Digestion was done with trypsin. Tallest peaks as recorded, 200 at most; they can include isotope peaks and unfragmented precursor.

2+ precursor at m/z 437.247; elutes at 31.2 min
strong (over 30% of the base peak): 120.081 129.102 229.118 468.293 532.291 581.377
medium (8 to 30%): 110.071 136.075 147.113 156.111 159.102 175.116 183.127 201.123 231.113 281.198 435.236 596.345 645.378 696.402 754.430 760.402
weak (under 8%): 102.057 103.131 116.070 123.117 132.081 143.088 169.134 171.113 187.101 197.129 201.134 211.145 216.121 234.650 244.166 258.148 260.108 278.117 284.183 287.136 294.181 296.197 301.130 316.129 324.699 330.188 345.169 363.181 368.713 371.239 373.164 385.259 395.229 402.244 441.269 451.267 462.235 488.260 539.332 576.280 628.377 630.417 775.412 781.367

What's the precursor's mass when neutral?
872.479 Da, found by subtracting 1.00728 from the m/z and multiplying the difference by 2.

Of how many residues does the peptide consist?
A total of 7 residues.

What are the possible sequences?
LDLPLM(+15.99)R
ID confidence: 98%

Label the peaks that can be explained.
y_4 532.291 | y_4-64 468.293 | b_2 229.118 | y_5-64 581.377 | y_5 645.378 | a_2 201.123 | y_6-64 696.402 | y_6 760.402 | y_1 175.116 | y_3 435.236 | y_3-64 371.239

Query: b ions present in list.
b2.

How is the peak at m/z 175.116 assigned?
The peak at m/z 175.116 is assigned to y_1, which represents the last residue (R), charge 1+.

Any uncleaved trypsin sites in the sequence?
Zero missed sites.